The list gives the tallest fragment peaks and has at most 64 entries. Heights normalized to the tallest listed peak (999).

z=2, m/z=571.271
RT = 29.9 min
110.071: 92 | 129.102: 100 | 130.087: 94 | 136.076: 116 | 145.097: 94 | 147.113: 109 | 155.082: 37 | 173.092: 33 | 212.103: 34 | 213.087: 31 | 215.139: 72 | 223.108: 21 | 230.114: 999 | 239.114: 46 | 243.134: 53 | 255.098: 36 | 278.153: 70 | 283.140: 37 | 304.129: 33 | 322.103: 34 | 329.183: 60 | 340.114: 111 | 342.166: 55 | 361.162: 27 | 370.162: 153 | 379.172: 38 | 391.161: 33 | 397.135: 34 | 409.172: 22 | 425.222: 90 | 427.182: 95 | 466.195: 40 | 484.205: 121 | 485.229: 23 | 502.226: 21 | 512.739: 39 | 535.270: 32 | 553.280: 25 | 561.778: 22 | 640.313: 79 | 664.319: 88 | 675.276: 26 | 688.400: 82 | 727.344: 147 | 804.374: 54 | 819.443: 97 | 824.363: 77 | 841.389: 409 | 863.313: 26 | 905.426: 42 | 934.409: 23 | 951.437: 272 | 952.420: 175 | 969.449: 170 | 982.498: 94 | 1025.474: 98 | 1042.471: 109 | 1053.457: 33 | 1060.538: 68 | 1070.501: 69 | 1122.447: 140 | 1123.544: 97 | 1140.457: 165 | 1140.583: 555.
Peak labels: y1 +K at 147.11; y2 +M at 278.15; y3 +F at 425.22; y4 +Q at 553.28; y5 +S at 640.31; y6 +S at 727.34; y7 +N at 841.39; y8 +Q at 969.45; y8 2+ at 485.23; y9 +T at 1070.50; b2 +AT at 173.09; b5 +QNS at 502.23; y1-H2O at 129.10; y1-NH3 at 130.09; y4-H2O at 535.27; y7-NH3 at 824.36; y8-H2O at 951.44; y8-NH3 at 952.42; b2-H2O at 155.08; b3-H2O at 283.14; a2 at 145.10
Best candidate: ATQNSSQFMK
Estimated confidence: firm
Modified residues: none
Molecular formula: C47H76N14O17S
Calculated monoisotopic mass: 1140.5234 Da
Explained intensity: 34%
Cleavages seen: 9 of 9
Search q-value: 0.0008
Protein: TAF6-like RNA polymerase II p300/CBP-associated factor-associated factor 65 kDa subunit 6L (TAF6L, Q9Y6J9)

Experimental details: In terms of species, the sample is from Homo sapiens. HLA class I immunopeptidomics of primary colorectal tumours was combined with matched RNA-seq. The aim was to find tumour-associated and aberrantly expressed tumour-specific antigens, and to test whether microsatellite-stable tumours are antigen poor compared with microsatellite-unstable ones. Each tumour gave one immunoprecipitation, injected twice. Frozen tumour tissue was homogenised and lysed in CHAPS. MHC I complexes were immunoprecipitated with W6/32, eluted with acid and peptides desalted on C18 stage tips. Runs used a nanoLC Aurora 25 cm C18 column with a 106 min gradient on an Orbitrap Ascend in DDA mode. Sample details: material: primary tumor tissue (colon); clinical group: colorectal adenocarcinoma; extract: HLA class I peptides (W6/32 immunoprecipitation). Digestion protocol: none (no protease). The instrument was Orbitrap Ascend.